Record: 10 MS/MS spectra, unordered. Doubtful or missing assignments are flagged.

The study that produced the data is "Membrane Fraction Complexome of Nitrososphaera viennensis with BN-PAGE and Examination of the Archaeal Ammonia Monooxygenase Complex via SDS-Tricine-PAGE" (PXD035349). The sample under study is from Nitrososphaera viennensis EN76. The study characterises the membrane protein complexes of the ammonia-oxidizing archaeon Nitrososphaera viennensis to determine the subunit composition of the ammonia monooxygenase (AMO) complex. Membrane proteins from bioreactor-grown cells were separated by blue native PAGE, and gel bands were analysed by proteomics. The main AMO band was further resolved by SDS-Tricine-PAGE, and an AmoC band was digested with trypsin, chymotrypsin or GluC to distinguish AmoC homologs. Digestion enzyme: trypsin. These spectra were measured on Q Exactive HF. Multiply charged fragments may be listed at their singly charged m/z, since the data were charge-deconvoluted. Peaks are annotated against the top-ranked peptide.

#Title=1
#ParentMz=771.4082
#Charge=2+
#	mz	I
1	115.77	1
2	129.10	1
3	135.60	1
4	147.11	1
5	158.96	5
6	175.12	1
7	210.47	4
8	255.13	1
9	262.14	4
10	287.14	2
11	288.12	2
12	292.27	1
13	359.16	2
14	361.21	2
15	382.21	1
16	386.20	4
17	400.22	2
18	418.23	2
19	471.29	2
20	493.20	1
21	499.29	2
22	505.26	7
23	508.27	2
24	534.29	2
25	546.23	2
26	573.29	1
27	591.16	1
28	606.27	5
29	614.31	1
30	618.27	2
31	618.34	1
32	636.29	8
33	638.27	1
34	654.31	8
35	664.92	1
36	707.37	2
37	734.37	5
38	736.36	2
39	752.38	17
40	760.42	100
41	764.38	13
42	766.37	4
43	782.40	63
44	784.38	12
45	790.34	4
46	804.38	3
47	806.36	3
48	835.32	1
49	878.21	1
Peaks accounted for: -
ID: no peptide assigned
Precursor neutral mass: 1540.802 Da

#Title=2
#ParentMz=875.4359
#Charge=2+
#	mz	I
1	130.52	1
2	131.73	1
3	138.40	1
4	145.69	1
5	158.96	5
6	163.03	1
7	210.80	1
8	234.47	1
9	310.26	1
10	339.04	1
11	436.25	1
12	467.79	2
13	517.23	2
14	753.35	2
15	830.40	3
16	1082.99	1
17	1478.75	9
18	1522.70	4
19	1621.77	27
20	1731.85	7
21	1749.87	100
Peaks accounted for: -
ID: unidentified
Precursor neutral mass: 1748.857 Da

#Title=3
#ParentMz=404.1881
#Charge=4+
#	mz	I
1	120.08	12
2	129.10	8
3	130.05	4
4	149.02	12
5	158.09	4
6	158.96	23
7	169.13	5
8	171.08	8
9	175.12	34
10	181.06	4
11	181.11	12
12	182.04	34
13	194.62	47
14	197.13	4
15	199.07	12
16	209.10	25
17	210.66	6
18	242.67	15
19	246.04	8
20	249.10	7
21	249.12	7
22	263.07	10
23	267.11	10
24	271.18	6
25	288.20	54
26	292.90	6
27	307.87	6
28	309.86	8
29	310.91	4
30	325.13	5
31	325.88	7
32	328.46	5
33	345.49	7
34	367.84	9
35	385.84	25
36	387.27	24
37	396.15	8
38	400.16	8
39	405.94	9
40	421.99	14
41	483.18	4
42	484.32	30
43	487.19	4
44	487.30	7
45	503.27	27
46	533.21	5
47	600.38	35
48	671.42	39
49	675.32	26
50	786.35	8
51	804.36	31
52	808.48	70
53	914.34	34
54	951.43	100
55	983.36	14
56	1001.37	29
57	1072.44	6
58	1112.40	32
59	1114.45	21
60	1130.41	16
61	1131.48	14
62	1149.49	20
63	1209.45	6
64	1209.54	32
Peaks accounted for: -
ID: no peptide assigned
Precursor neutral mass: 1612.723 Da

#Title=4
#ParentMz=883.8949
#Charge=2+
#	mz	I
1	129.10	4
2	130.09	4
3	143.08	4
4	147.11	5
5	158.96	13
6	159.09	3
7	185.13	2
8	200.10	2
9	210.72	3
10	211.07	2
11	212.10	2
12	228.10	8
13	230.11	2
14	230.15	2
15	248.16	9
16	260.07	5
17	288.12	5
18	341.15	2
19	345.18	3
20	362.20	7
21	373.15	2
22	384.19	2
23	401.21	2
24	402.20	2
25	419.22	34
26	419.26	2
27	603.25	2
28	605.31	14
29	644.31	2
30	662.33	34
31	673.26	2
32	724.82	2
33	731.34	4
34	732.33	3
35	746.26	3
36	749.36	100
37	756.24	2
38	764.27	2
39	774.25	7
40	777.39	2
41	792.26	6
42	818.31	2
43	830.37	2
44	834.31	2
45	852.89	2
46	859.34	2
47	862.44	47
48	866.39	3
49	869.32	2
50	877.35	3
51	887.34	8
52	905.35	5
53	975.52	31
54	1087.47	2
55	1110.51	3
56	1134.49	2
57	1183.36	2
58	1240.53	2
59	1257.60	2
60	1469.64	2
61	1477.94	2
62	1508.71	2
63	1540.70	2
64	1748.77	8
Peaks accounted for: -
ID: no reliable match
Precursor neutral mass: 1765.775 Da

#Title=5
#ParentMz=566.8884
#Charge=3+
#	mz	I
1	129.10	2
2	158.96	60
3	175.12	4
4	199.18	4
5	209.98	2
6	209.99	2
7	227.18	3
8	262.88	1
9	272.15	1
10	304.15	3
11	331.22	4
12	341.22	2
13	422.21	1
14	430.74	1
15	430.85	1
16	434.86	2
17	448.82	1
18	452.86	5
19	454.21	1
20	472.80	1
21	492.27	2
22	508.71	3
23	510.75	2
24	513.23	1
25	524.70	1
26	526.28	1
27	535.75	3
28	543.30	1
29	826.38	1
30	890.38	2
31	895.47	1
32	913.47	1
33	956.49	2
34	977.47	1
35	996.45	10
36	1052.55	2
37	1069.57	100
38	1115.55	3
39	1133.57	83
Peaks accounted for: -
ID: none found
Precursor neutral mass: 1697.643 Da

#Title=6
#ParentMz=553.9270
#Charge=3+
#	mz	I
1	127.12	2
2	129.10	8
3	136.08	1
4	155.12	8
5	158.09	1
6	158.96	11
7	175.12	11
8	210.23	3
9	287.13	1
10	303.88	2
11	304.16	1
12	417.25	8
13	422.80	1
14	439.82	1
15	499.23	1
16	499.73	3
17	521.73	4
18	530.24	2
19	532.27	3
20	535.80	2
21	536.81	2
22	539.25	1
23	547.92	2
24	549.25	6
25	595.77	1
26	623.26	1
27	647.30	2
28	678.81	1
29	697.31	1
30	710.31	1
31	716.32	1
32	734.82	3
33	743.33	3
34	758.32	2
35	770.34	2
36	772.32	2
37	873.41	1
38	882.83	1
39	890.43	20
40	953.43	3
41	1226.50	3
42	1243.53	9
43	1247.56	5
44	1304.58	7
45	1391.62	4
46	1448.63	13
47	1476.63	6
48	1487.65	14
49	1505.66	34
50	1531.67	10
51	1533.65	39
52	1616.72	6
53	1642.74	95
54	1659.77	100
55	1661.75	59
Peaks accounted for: -
ID: no confident match
Precursor neutral mass: 1658.759 Da

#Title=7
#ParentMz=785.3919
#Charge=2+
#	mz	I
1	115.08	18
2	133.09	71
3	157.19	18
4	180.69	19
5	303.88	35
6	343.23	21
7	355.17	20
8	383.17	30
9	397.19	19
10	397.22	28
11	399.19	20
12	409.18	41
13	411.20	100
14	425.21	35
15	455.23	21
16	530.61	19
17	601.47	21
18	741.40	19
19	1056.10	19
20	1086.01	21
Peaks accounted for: {"y6": 741.40}
ID: (pyro)-QLGSLAM(ox)ELC(cam)HLAK (60%)
Precursor neutral mass: 1568.769 Da

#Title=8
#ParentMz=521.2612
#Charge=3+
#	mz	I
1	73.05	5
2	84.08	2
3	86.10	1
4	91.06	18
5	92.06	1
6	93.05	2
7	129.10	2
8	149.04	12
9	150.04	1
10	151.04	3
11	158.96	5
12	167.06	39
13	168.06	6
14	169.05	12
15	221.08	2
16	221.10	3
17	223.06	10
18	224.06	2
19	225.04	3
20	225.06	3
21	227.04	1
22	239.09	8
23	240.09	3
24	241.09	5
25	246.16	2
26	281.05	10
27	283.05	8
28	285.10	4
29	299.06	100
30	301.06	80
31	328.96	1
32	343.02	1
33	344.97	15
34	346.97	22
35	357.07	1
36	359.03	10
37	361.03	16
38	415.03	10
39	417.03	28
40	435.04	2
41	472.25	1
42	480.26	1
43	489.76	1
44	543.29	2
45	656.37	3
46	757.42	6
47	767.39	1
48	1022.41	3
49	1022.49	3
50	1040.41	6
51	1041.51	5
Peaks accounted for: -
ID: not identified
Precursor neutral mass: 1560.762 Da

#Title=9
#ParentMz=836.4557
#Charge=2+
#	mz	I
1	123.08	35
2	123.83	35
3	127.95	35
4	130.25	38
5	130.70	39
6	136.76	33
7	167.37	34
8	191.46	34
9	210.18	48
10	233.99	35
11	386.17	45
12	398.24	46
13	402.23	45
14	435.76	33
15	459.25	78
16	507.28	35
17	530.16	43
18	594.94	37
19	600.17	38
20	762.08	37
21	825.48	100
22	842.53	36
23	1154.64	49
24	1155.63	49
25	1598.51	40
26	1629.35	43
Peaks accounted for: -
ID: no peptide assigned
Precursor neutral mass: 1670.897 Da

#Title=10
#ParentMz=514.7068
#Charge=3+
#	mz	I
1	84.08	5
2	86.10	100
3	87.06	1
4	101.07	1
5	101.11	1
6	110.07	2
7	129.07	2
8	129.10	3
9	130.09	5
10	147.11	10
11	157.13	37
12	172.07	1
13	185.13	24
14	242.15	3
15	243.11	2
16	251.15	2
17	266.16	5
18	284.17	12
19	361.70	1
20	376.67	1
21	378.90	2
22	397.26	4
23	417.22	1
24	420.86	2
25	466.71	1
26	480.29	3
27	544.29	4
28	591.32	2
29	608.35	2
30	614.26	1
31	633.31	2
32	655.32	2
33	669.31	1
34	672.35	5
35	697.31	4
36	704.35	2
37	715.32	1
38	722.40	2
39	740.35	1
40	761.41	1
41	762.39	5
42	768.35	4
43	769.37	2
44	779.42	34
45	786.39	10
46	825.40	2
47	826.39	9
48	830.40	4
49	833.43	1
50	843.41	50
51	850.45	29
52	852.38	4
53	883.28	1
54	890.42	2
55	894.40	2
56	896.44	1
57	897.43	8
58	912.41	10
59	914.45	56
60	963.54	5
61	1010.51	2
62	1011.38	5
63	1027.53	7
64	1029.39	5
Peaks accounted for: -
ID: no peptide assigned
Precursor neutral mass: 1541.099 Da